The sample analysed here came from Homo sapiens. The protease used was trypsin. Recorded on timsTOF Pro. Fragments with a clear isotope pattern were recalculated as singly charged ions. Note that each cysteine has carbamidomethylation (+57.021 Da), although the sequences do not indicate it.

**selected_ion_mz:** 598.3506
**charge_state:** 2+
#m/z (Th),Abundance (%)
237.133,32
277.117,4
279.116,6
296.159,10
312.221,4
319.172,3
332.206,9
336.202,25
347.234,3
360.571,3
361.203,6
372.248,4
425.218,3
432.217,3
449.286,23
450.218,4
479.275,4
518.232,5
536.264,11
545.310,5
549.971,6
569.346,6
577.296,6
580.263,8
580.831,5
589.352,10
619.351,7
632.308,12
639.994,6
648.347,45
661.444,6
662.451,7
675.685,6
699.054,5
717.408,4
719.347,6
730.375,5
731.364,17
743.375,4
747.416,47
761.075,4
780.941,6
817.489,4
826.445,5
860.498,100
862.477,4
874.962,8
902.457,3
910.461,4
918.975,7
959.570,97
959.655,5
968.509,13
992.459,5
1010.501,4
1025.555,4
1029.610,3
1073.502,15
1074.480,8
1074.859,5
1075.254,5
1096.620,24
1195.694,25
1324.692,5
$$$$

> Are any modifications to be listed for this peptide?
No, none.

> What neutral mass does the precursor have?
With 1.00728 as the proton mass, (m/z − 1.00728) × 2 = 1194.687 Da.

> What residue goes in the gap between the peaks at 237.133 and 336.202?
Spacing 99.069 -> valine (V), residue mass 99.068.

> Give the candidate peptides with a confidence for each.
VHVLVLSSWR (very strong)

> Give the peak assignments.
237.133	b2
336.202	b3
361.203	y2
449.286	b4
518.232	y4-NH3
589.352	precursor-H2O^2+
648.347	y5
661.444	b6
730.375	y6-NH3
747.416	y6
817.489	b8-H2O
860.498	y7
959.570	y8
1096.620	y9
1195.694	precursor

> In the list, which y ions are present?
y2, y5, y6, y7, y8 and y9.

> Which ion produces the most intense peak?
Assignment for m/z 860.498: y7, i.e. the last 7 residues (LVLSSWR), charge 1+.

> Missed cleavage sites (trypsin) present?
No.